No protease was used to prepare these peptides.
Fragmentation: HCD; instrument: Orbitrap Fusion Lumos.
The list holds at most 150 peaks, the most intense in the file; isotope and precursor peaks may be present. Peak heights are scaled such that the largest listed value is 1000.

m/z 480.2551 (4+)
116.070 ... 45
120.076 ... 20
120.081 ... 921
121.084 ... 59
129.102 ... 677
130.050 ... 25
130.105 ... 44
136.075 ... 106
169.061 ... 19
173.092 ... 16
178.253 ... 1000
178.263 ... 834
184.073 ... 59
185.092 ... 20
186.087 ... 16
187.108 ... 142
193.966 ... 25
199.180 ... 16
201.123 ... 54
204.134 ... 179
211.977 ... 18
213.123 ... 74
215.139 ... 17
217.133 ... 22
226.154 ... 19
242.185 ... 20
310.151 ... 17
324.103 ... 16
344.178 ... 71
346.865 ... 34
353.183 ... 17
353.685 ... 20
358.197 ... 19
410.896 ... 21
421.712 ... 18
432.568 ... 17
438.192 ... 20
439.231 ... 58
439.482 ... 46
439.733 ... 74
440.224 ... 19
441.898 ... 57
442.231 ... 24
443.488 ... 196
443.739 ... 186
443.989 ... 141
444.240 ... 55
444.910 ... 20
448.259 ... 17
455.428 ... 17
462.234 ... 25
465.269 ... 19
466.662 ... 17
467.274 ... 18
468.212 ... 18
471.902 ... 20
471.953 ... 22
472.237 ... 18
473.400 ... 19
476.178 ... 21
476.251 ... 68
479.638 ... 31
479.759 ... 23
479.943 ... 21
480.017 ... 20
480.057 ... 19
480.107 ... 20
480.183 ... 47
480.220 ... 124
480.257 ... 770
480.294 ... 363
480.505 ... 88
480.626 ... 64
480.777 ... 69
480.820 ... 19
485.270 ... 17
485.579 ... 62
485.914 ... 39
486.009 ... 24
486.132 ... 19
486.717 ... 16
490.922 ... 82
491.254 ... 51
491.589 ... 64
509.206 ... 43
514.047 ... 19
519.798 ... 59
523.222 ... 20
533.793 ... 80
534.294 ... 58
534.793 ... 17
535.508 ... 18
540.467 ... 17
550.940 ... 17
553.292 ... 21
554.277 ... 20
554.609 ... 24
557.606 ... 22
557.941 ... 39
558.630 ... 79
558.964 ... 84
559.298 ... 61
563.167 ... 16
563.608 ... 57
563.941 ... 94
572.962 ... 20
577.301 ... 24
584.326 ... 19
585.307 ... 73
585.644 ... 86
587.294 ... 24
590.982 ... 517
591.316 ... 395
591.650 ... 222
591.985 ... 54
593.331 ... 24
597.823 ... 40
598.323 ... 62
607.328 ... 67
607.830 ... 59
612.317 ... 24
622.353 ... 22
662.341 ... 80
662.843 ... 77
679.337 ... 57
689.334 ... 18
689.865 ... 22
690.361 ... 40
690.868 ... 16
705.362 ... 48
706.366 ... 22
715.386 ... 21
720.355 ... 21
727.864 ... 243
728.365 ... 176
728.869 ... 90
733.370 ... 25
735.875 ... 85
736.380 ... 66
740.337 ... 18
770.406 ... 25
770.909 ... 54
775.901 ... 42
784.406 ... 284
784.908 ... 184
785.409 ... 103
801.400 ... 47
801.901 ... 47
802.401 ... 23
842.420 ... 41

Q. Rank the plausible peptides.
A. FPGREFKITHQEMIKG
Confidence in the match: near certain, 98%
Alternative assignments: none close

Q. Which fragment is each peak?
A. 120.081 is imm. F; 121.084 is imm. F isotope; 187.108 is y2-NH3; 204.134 is y2; 217.133 is a2; 344.178 is y6-H2O^2+; 353.183 is y6^2+; 421.712 is y7^2+; 440.224 is internal PGRE; 443.488 is y15^4+; 443.739 is y15^4+ isotope; 443.989 is y15^4+ 2nd isotope; 444.240 is y15^4+ 3rd isotope; 448.259 is y4; 480.257 is p^4+; 480.294 is internal KITH; 480.505 is p^4+ isotope; 490.922 is b12^3+; 491.254 is b12^3+ isotope; 491.589 is b12^3+ 2nd isotope; 558.630 is y14^3+; 558.964 is y14^3+ isotope; 559.298 is a5; 577.301 is y5; 587.294 is b5; 590.982 is y15^3+; 591.316 is y15^3+ isotope; 591.650 is y15^3+ 2nd isotope; 591.985 is y15^3+ 3rd isotope; 598.323 is b10-H2O^2+; 607.328 is b10^2+; 607.830 is b10^2+ isotope; 705.362 is y6; 706.366 is y6 isotope; 715.386 is internal PGREFK; 735.875 is b12^2+; 736.380 is b12^2+ isotope; 801.400 is b13^2+; 801.901 is b13^2+ isotope; 802.401 is b13^2+ 2nd isotope; 842.420 is y7